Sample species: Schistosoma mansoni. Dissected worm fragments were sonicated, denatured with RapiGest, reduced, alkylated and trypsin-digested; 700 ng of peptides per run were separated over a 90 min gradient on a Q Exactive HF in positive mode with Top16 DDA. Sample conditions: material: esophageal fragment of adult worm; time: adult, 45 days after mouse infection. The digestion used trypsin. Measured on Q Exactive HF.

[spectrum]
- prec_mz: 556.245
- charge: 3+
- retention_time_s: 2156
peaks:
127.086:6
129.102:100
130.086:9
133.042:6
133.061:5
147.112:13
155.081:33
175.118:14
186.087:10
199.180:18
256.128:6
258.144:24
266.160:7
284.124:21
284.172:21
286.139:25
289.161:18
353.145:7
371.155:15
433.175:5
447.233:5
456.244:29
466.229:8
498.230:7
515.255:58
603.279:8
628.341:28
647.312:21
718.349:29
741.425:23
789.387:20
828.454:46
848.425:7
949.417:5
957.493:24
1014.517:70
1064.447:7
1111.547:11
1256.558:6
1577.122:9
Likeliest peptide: [Carbamidomethyl]-VEIGM[Oxidation]DC[Carbamidomethyl]AASEFHK
Confidence: 75%
Other possibilities: -
Identified fragments:
a1 129.102
y1-17 130.086
imm. C(cam) 133.042
y1 147.112
a2 258.144
y2-18 266.160
y2 284.172
b2 286.139
internal-IGM[Oxidation]D 433.175
b4 456.244
b5 603.279
y5 647.312
y6 718.349
y7 789.387
y8 949.417
y9 1064.447